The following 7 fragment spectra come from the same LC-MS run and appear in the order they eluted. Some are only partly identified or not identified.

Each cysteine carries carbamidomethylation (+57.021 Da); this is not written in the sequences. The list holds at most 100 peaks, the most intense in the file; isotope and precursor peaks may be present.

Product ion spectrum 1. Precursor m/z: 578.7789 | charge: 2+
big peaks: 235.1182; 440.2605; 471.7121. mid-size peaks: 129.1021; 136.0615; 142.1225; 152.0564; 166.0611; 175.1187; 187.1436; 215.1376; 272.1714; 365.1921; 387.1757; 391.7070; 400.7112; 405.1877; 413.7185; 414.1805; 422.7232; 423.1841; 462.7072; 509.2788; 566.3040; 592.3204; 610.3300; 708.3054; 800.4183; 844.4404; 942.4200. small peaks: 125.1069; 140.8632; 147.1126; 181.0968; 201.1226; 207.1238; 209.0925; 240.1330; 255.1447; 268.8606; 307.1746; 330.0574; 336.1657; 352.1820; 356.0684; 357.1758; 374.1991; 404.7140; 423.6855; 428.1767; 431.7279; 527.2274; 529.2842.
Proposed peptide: ITPHTS[+79.9663]PAPR, 90%; ITPHT[+79.9663]SPAPR, 5%
The fragments leave the site open.
Error: -0.5 ppm
Fragment annotation (first sequence): 175.1187 -> y1 | 272.1714 -> y2 | 440.2605 -> y4 | 708.3054 -> y6 | 423.1841 -> y7 2+ | 942.4200 -> y8 | 471.7121 -> y8 2+ | 215.1376 -> b2 | 255.1447 -> y2-NH3 | 509.2788 -> y5-H3PO4 | 610.3300 -> y6-H3PO4 | 374.1991 -> y7-H3PO4 2+ | 414.1805 -> y7-H2O 2+ | 844.4404 -> y8-H3PO4 | 422.7232 -> y8-H3PO4 2+ | 462.7072 -> y8-H2O 2+ | 187.1436 -> a2 | 207.1238 -> int(PH-CO) | 235.1182 -> int(PH) | 336.1657 -> int(TPH) | 423.6855 -> y7 2+ M+1

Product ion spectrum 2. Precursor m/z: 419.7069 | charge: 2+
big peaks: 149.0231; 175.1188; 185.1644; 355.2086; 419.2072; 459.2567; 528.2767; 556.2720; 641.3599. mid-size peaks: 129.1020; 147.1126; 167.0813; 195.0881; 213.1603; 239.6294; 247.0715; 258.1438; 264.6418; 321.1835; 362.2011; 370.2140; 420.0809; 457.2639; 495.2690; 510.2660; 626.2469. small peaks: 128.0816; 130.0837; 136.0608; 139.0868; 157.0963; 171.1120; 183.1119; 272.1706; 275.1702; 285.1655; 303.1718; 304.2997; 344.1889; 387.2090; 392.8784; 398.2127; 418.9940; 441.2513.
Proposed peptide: VIS[+79.9663]PSQK, 99%
Error: -0.6 ppm
Fragment annotation: 147.1126 -> y1 | 275.1702 -> y2 | 362.2011 -> y3 | 459.2567 -> y4 | 626.2469 -> y5 | 213.1603 -> b2 | 129.1020 -> y1-H2O | 130.0837 -> y1-NH3 | 258.1438 -> y2-NH3 | 344.1889 -> y3-H2O | 441.2513 -> y4-H2O | 528.2767 -> y5-H3PO4 | 264.6418 -> y5-H3PO4 2+ | 641.3599 -> y6-H3PO4 | 321.1835 -> y6-H3PO4 2+ | 185.1644 -> a2

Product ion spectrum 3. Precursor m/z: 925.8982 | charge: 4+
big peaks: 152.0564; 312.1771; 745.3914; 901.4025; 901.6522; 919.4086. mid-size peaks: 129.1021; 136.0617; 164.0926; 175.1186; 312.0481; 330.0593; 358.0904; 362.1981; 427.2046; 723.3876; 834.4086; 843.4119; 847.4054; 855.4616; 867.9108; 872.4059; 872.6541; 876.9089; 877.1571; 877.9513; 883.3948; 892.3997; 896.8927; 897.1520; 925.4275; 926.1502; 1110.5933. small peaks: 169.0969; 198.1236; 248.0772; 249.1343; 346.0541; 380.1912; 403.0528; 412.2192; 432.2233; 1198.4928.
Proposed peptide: KS[+79.9663]SFNVSDVARPEAAGS[+79.9663]PPEEGGCTEGTPAKDHR, 25%; KSSFNVS[+79.9663]DVARPEAAGS[+79.9663]PPEEGGCTEGTPAKDHR, 15%; KSS[+79.9663]FNVSDVARPEAAGS[+79.9663]PPEEGGCTEGTPAKDHR, 15%; none of these, 45%
The fragments leave the site open.
Fragment annotation (first sequence): 175.1186 -> y1 | 312.1771 -> y2 | 427.2046 -> y3 | 723.3876 -> y6 | 362.1981 -> y6 2+ | 919.4086 -> y17 2+ | 198.1236 -> b2-H3PO4 | 432.2233 -> b4-H3PO4 | 883.3948 -> b17-H3PO4 2+ | 901.4025 -> parent-H3PO4 4+ | 412.2192 -> int(PAKD) | 901.6522 -> parent-H3PO4 4+ M+1

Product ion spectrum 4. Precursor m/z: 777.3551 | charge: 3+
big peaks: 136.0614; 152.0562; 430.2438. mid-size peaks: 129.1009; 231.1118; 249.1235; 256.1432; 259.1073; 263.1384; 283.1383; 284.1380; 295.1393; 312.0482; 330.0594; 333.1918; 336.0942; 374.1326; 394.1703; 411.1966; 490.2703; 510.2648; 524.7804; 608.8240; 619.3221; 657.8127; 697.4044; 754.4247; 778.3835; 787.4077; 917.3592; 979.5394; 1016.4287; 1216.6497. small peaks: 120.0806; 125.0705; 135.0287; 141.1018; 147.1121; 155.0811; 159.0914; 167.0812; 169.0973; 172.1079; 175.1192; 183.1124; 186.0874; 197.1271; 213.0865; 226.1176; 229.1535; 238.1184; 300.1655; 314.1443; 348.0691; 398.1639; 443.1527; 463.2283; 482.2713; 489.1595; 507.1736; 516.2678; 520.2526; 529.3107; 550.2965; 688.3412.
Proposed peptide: EFDDPGQQVPAS[+79.9663]PQGPAVPWK, 99%
Error: +0.8 ppm
Fragment annotation: 147.1121 -> y1 | 333.1918 -> y2 | 430.2438 -> y3 | 529.3107 -> y4 | 697.4044 -> y6 | 754.4247 -> y7 | 979.5394 -> y9 | 490.2703 -> y9 2+ | 657.8127 -> y12 2+ | 507.1736 -> b4 | 917.3592 -> b8 | 1016.4287 -> b9 | 129.1009 -> y1-H2O | 524.7804 -> y10-H3PO4 2+ | 1216.6497 -> y12-H3PO4 | 608.8240 -> y12-H3PO4 2+ | 259.1073 -> b2-H2O | 374.1326 -> b3-H2O | 489.1595 -> b4-H2O | 249.1235 -> a2 | 141.1018 -> int(PA-CO) | 155.0811 -> int(PG) | 169.0973 -> int(PA) | 186.0874 -> int(GQ) | 197.1271 -> int(VP) | 213.0865 -> int(DP) | 226.1176 -> int(PQ) | 256.1432 -> int(PW-CO) | 283.1383 -> int(PGQ) | 284.1380 -> int(PW) | 314.1443 -> int(GQQ) | 336.0942 -> int(PAS[+79.9663]) | 398.1639 -> int(DPGQ) | 411.1966 -> int(PGQQ) | 510.2648 -> int(PGQQV) | 550.2965 -> int(PQGPAV) | 120.0806 -> F immonium | 159.0914 -> W immonium

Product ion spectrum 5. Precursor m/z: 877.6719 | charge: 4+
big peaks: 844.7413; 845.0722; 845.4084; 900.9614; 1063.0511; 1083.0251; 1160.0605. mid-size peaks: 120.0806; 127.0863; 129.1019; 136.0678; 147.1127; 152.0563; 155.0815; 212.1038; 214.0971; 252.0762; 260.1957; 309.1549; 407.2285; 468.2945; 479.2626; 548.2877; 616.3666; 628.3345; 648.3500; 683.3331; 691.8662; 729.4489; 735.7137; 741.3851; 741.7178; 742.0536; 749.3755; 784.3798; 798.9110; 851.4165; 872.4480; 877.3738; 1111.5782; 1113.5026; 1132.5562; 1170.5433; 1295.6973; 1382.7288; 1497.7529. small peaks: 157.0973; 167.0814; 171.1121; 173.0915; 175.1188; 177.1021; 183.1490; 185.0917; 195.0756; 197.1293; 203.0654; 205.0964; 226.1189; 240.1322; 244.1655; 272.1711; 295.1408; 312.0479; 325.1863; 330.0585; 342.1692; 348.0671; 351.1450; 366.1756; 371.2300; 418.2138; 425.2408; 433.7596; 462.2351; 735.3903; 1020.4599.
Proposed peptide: KEELGASS[+79.9663]PSYGPPNLGFVDSPSSGTHLGGLELK, 50%; KEELGAS[+79.9663]SPSYGPPNLGFVDSPSSGTHLGGLELK, 20%; KEELGASSPSY[+79.9663]GPPNLGFVDSPSSGTHLGGLELK, 15%; KEELGASSPS[+79.9663]YGPPNLGFVDSPSSGTHLGGLELK, 5%
The fragments leave the site open.
Fragment annotation (first sequence): 147.1127 -> y1 | 260.1957 -> y2 | 616.3666 -> y6 | 729.4489 -> y7 | 433.7596 -> y8 2+ | 1295.6973 -> y13 | 648.3500 -> y13 2+ | 1382.7288 -> y14 | 691.8662 -> y14 2+ | 1497.7529 -> y15 | 749.3755 -> y15 2+ | 798.9110 -> y16 2+ | 872.4480 -> y17 2+ | 900.9614 -> y18 2+ | 1063.0511 -> y21 2+ | 1111.5782 -> y22 2+ | 741.3851 -> y22 3+ | 628.3345 -> b6 | 129.1019 -> y1-H2O | 371.2300 -> y3-H2O | 425.2408 -> y8-NH3 2+ | 240.1322 -> b2-H2O | 185.0917 -> b3-H2O 2+ | 784.3798 -> b8-H3PO4 | 127.0863 -> int(GP-CO) | 155.0815 -> int(GP) | 171.1121 -> int(LG) | 177.1021 -> int(GF-CO) | 203.0654 -> int(DS) | 205.0964 -> int(GF) | 212.1038 -> int(PN) | 309.1549 -> int(PPN) | 325.1863 -> int(PNL) | 366.1756 -> int(GPPN) | 479.2626 -> int(PPNLG) | 120.0806 -> F immonium | 741.7178 -> y22 3+ M+1 | 742.0536 -> y22 3+ M+2

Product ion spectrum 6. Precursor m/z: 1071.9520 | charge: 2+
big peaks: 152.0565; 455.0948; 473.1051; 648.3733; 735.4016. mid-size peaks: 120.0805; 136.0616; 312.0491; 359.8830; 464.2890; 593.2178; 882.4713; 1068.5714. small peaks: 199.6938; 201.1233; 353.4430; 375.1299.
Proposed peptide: FDSNEEDS[+79.9663]ASVFSPSFGLK, 80%; FDS[+79.9663]NEEDSASVFSPSFGLK, 5%
The fragments leave the site open.
Fragment annotation (first sequence): 464.2890 -> y4 | 648.3733 -> y6 | 735.4016 -> y7 | 882.4713 -> y8 | 1068.5714 -> y10 | 593.2178 -> b5 | 120.0805 -> F immonium

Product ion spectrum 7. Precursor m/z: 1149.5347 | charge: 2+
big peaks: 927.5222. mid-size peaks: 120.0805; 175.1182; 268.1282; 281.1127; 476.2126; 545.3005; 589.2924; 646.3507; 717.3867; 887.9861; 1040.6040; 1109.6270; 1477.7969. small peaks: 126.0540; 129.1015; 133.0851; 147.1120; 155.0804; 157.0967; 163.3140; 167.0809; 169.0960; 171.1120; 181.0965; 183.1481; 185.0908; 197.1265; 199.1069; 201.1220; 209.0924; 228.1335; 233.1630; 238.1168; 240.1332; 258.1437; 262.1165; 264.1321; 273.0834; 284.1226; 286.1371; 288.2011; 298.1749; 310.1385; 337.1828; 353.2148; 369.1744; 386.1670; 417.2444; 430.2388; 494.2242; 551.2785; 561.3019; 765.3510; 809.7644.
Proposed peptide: EPT[+79.9663]PSIASDIS[+79.9663]LPIATQELR, 65%; EPTPS[+79.9663]IASDIS[+79.9663]LPIATQELR, 20%; EPTPSIAS[+79.9663]DIS[+79.9663]LPIATQELR, 10%
The fragments leave the site open.
Fragment annotation (first sequence): 175.1182 -> y1 | 288.2011 -> y2 | 417.2444 -> y3 | 545.3005 -> y4 | 646.3507 -> y5 | 717.3867 -> y6 | 927.5222 -> y8 | 1040.6040 -> y9 | 1109.6270 -> y10-H3PO4 | 209.0924 -> b2-H2O | 310.1385 -> b3-H3PO4 | 494.2242 -> b5-H3PO4 | 199.1069 -> a2 | 157.0967 -> int(PS-CO) | 167.0809 -> int(PS-H2O) | 185.0908 -> int(PS) | 201.1220 -> int(SI) | 298.1749 -> int(PSI)

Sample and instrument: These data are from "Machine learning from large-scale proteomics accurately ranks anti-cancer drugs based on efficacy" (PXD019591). Biological source: Homo sapiens. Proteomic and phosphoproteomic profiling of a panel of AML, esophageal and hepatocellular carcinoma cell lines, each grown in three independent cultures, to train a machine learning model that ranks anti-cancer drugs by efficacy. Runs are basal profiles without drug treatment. Experimental condition: material: cancer cell line. Enzymatic digestion was performed using trypsin. Run on Q Exactive Plus.